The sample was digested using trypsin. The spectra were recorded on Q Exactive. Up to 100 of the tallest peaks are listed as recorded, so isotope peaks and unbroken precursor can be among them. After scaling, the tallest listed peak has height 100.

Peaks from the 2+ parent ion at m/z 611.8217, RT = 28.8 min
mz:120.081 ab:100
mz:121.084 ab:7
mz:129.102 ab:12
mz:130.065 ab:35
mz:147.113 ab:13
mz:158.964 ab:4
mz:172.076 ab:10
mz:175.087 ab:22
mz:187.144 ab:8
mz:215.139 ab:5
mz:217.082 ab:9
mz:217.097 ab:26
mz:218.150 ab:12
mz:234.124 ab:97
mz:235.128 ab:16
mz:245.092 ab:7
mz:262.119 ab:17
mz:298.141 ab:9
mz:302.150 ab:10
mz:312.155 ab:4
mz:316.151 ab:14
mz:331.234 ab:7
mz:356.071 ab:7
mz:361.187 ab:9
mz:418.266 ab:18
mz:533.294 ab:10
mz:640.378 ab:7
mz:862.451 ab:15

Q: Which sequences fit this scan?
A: NFVDTLDSLAK, 99%

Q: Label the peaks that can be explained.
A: 147.113 is y(1) +K, 218.150 is y(2) +A, 331.234 is y(3) +L, 418.266 is y(4) +S, 533.294 is y(5) +D, 862.451 is y(8) +DTL, 262.119 is b(2) +NF, 361.187 is b(3) +V, 129.102 is y(1)-H2O, 245.092 is b(2)-NH3, 234.124 is a(2), 187.144 is int TL-CO, 215.139 is int TL, 217.082 is int DT, 298.141 is int VDT-H2O, 316.151 is int VDT, 120.081 is F immonium, 121.084 is F immonium isotope, 235.128 is a(2) isotope